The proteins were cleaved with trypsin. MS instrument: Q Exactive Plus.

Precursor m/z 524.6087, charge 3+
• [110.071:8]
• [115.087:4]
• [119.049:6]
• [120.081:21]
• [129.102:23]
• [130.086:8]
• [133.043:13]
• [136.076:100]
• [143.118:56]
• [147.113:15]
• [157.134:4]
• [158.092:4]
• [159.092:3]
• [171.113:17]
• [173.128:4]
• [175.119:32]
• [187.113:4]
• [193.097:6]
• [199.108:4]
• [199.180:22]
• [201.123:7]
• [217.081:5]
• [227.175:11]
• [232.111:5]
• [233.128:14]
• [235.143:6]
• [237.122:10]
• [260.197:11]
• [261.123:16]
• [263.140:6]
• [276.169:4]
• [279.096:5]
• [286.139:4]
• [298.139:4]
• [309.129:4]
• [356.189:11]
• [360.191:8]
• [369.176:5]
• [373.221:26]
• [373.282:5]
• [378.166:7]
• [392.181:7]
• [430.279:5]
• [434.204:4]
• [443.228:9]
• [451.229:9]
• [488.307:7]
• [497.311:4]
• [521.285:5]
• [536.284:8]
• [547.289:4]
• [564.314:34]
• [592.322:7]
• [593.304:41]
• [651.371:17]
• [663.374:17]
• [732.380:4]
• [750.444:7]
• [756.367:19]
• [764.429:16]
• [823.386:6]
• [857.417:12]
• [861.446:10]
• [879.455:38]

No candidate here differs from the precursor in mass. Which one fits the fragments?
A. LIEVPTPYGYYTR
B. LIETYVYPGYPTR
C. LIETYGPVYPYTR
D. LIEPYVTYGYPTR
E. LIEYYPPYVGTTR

LIEPYVTYGYPTR, choice D.

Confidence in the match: high
Fragment assignments: 136.08 -> Imm-Y; 158.09 -> y1-NH3; 175.12 -> y1; 187.11 -> y3^2; 199.18 -> a2; 227.18 -> b2; 276.17 -> y2; 356.19 -> y3-NH3; 360.19 -> internal PYV; 373.22 -> y3; 536.28 -> y4; 593.30 -> y5; 756.37 -> y6; 857.42 -> y7
Likely co-fragmented peptide: GIDTVLFER (2+, m/z 525.29): 171.11 -> b2; 286.14 -> b3; 451.23 -> y3; 564.31 -> y4; 764.43 -> y6; 879.46 -> y7